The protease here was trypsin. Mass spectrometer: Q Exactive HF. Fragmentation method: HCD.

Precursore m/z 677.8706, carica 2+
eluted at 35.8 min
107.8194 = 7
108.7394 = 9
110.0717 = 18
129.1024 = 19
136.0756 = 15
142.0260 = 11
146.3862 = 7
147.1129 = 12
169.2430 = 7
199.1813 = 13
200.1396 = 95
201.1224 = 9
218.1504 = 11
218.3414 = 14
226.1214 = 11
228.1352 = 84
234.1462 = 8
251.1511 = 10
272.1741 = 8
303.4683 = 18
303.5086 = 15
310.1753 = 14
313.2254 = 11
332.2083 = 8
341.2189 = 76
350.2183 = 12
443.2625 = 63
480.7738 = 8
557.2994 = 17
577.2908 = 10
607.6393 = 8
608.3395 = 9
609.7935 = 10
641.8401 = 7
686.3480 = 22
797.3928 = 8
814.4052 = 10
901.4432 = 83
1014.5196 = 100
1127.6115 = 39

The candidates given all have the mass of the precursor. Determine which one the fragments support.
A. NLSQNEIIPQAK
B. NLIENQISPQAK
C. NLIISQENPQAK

C, that is, NLIISQENPQAK. The number of matched b and y ions is 5 for A, 7 for B and 11 for C.

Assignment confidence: 0.99
Matched peaks: 147.11 y1, 218.15 y2, 443.26 y4, 557.30 y5, 686.35 y6, 814.41 y7, 901.44 y8, 1014.52 y9, 1127.61 y10, 228.14 b2, 341.22 b3, 129.10 y1-18, 201.12 y2-17, 200.14 a2, 313.23 a3